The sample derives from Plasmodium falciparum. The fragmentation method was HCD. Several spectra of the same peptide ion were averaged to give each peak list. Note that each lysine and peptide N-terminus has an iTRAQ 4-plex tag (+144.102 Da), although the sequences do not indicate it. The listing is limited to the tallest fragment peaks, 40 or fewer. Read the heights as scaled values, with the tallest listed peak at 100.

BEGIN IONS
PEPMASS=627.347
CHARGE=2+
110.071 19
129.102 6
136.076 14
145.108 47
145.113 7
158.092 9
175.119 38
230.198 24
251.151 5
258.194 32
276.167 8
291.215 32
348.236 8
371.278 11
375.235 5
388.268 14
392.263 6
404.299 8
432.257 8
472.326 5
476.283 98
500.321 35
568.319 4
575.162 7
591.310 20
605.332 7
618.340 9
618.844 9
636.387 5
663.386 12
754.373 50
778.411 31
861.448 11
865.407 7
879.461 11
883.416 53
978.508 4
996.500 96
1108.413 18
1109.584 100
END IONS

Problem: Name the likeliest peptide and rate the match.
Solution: LLEYDTVTR
Posterior probability: 99%

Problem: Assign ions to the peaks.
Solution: Imm-Y = 136.076, intact tag = 145.108, y(1)-NH3 = 158.092, y(1) = 175.119, a(1) = 230.198, b(1) = 258.194, y(2) = 276.167, b(2) = 371.278, y(3) = 375.235, a(3) = 472.326, y(4) = 476.283, b(3) = 500.321, y(5) = 591.310, parent-H2O^2 = 618.340, parent-H2O^2 iso1 = 618.844, b(4) = 663.386, y(6) = 754.373, b(5) = 778.411, b(6)-H2O = 861.448, y(7)-H2O = 865.407, b(6) = 879.461, y(7) = 883.416, y(8) = 996.500

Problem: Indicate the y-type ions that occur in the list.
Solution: y1, y2, y3, y4, y5, y6, y7 and y8.

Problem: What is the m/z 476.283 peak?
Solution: At m/z 476.283: y(4), corresponding to the last 4 residues (TVTR), charge 1+.

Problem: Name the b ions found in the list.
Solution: b1, b2, b3, b4, b5 and b6.